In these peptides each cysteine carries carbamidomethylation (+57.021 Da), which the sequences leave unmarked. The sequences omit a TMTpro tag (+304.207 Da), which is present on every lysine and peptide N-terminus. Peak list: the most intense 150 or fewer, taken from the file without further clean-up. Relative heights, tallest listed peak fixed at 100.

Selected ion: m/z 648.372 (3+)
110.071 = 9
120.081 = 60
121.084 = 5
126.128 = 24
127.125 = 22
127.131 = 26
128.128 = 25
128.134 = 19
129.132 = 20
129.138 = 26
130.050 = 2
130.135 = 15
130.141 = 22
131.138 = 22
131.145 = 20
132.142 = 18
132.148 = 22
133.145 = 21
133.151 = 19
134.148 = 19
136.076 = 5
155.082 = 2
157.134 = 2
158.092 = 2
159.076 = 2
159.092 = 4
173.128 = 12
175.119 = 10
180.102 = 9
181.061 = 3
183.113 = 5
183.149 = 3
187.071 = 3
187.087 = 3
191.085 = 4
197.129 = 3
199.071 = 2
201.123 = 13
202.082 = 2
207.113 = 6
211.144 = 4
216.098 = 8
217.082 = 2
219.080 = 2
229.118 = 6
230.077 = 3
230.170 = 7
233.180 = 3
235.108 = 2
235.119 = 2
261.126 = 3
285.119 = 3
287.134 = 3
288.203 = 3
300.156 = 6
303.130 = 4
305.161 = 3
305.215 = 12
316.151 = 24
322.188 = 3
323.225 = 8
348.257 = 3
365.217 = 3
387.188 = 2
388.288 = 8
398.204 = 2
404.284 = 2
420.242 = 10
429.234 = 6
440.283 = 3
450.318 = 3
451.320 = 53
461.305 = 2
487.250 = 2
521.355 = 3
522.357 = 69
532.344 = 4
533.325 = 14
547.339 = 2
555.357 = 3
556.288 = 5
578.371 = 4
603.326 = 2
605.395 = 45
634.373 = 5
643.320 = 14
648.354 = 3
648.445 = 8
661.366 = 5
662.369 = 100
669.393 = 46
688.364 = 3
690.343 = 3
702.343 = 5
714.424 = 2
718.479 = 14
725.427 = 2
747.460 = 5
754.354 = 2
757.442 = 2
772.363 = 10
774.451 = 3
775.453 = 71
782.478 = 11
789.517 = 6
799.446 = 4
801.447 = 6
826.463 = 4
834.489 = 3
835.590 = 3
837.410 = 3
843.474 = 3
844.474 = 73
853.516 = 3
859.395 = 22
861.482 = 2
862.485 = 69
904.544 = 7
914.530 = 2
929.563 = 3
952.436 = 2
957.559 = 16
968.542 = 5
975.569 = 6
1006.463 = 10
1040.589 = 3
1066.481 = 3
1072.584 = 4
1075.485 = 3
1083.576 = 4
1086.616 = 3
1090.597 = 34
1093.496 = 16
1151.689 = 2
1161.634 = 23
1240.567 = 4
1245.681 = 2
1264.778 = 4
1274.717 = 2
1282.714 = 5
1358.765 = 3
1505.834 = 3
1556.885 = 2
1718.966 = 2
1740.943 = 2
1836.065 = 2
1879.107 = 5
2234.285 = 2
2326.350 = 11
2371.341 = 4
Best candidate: DLEISIDALM[+15.9949]AK (confidence 99%)
Formula: C73[13C]14H149N15[15N]4O27S | Share of listed intensity explained: 72% | Bonds covered: 11 of 11
Identified fragments: 126.128 reporter ion, 127.125 reporter ion, 127.131 reporter ion, 128.128 reporter ion, 128.134 reporter ion, 129.132 reporter ion, 129.138 reporter ion, 130.135 reporter ion, 130.141 reporter ion, 131.138 reporter ion, 131.145 reporter ion, 132.142 reporter ion, 132.148 reporter ion, 133.145 reporter ion, 133.151 reporter ion, 134.148 reporter ion, 159.076 int DA-CO, 173.128 int IS-CO, 183.113 int IS-H2O, 187.071 int DA, 191.085 int M[+15.9949]A-CO, 201.123 int IS, 219.080 int M[+15.9949]A, 229.118 int ID, 261.126 int LM[+15.9949], 300.156 int IDA, 305.215 whole tag, 316.151 int SID, 387.188 int SIDA, 420.242 b1, 429.234 int ISID, 451.320 y1, 522.357 y2, 533.325 b2, 605.395 y3-CH4SO, 634.373 a3, 662.369 b3, 669.393 y3, 718.479 y4-CH4SO, 747.460 a4, 757.442 b4-H2O, 775.453 b4, 782.478 y4, 789.517 y5-CH4SO, 834.489 a5, 844.474 b5-H2O, 853.516 y5, 862.485 b5, 904.544 y6-CH4SO, 957.559 b6-H2O, 968.542 y6, 975.569 b6, 1072.584 b7-H2O, 1090.597 b7, 1161.634 b8, 1274.717 b9

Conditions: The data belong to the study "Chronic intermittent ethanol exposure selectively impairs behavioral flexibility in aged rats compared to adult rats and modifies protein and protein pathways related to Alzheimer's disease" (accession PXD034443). The sample is from Rattus norvegicus. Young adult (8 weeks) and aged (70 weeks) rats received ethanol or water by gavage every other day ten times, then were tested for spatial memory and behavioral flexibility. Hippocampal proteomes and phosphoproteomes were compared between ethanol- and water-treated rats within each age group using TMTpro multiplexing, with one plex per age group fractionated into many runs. Sample details: material: hippocampus; time: young adult (8 weeks old at start); tmt mix: ethanol gavage and water gavage rats; fraction: 2. Enzyme: trypsin. The mass spectrometer used for acquisition was Q Exactive HF.